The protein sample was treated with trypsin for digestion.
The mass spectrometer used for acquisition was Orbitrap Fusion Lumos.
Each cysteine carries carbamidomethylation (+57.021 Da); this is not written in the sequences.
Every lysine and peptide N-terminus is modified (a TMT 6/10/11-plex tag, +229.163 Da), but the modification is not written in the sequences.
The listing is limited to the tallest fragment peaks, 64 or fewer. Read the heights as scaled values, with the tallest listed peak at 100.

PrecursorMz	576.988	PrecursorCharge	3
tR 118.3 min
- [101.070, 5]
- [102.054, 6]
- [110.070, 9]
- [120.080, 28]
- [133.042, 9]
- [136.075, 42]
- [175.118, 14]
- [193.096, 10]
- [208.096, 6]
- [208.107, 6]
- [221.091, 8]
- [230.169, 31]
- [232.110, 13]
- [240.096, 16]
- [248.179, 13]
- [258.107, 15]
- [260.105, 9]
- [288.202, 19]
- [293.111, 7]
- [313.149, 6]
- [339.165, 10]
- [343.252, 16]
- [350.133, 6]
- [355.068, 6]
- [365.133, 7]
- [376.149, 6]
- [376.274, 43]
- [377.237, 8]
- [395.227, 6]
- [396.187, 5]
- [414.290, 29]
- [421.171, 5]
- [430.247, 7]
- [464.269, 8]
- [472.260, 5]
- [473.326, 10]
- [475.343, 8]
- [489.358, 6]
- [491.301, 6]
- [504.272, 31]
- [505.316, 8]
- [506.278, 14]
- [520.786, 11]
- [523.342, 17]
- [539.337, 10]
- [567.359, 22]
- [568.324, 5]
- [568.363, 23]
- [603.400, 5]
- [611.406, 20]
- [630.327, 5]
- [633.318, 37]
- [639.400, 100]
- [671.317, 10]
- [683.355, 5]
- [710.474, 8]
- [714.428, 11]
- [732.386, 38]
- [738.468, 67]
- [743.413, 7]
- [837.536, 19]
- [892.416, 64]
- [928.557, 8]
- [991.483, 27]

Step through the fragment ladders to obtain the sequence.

The uncharged mass of the precursor at m/z 576.988 (3+) is 1727.942 Da.

y ladder (C-terminus first), start = water + proton (19.018):
y1 175.118: +156.100 = R
y2 288.202: +113.084 = L/I
y4 504.272: +216.070 = maybe D + T, or E + S; order not shown
y5 633.318: +129.046 = E
y6 732.386: +99.068 = V
y7 892.416: +160.030 = C(+57.02)
y8 991.483: +99.067 = V
From the final y ion to the full peptide (MH+): 737.47 = a gap of unknown composition

b series, N-terminal end first, starting from the mass of a proton (1.007):
b1 343.252: +342.245 = L/I with the terminal +229.16
b2 414.290: +71.038 = A
b4 568.363: +154.073 = maybe G + P; order not shown
b5 639.400: +71.037 = A
b6 738.468: +99.068 = V
b7 837.536: +99.068 = V

Sequence with mass gaps: LA<154.073>AVVCVE<216.070>LR. Mass does not tell L from I, so L stands for either.

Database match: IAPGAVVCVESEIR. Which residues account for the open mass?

Gap 154.073 -> PG (154.074)
Gap 216.070 -> SE (216.075)
The whole peptide comes to 1727.944 Da, against 1727.942 measured.

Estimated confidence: confident
Fragment assignments: 175.118 y1 | 288.202 y2 | 504.272 y4 | 633.318 y5 | 732.386 y6 | 892.416 y7 | 991.483 y8 | 343.252 b1 | 414.290 b2 | 568.363 b4 | 639.400 b5 | 738.468 b6 | 837.536 b7 | 611.406 a5 | 710.474 a6 | 232.110 internal VC-28 | 260.105 internal VC | 102.054 imm(E) | 133.042 imm(C(cam)) | 230.169 tag ion